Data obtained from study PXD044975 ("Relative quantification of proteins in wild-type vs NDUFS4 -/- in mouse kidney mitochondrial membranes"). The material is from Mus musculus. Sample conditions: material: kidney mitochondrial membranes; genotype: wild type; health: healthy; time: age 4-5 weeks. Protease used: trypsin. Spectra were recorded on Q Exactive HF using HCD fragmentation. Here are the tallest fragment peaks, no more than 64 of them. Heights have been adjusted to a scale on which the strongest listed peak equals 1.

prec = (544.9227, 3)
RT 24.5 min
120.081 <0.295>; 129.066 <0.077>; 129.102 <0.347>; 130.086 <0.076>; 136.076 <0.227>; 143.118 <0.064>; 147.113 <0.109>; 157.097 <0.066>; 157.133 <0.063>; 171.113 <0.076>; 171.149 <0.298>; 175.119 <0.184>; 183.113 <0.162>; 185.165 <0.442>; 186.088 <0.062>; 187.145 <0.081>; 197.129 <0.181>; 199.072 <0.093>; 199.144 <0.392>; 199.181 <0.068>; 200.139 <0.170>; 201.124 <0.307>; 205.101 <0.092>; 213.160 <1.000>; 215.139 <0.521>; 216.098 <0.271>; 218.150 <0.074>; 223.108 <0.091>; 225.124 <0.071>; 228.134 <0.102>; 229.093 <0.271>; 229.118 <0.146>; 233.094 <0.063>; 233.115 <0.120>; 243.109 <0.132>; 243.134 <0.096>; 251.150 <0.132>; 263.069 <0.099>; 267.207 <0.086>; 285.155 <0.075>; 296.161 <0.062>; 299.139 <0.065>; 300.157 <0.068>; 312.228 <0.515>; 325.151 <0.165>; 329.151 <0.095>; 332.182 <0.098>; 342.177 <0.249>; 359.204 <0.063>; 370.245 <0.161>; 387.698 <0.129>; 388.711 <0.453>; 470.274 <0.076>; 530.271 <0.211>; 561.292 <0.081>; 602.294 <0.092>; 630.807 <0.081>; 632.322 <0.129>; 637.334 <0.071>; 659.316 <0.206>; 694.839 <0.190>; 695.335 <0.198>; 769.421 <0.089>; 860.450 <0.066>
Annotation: {"y2+ +HS": 243.109, "y3+ +V": 342.177, "y4+ +K": 470.274, "y7+ +EAV": 769.421, "b2+ +M[Oxidation]D": 263.069, "b2-CH4SO+": 199.072}
Top candidate: M[Oxidation]DSTANEVEAVKVHS (prob. 65%)